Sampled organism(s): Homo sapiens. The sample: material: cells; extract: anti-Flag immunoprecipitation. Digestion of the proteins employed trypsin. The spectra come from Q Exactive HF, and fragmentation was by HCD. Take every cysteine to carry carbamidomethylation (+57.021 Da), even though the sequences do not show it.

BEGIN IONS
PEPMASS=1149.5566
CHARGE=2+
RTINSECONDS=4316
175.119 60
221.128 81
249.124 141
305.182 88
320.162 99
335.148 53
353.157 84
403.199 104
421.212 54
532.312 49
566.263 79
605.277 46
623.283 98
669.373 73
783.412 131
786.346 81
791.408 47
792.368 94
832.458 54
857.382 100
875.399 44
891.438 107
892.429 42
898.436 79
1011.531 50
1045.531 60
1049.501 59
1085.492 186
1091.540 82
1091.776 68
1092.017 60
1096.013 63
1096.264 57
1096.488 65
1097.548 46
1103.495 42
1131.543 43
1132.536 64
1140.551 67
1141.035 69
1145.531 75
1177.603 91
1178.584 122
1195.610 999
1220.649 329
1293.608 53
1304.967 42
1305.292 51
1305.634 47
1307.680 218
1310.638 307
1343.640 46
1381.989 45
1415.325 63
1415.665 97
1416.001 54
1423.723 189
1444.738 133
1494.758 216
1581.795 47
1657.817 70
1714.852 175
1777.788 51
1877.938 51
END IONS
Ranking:
  TFATYGYALDPSLDNHQVSAK [very strong, 99%]
Calculated mass: 2297.0964 Da | Error: +1.0 ppm | Matched intensity: 61% | Protein: Pre-mRNA-processing factor 17 (CDC40, O60508) | Residues: 131-151 | Order taken from the database: T1-F2, P11-S12, Q17-V18, S19-K21
Peaks accounted for: y11+ at 1195.610, y12+ at 1310.638, y14+ at 1494.758, y13+ at 1423.723, b10-H2O+ at 1085.492, y16+ at 1714.852, b2+ at 249.124, y7+ at 783.412, y11-NH3+ at 1178.584, b4-H2O+ at 403.199, b8-H2O+ at 857.382, b3+ at 320.162, b6-H2O+ at 623.283, y11-H2O+ at 1177.603, y3+ at 305.182, a2+ at 221.128, b7-H2O+ at 786.346, y8+ at 898.436, b5-H2O+ at 566.263, y6+ at 669.373, y15+ at 1657.817, precursor-NH3++ at 1141.035, precursor-H2O++ at 1140.551, b4+ at 421.212, y12-NH3+ at 1293.608, y17+ at 1877.938, y9+ at 1011.531, y5+ at 532.312, b8+ at 875.399, b10+ at 1103.495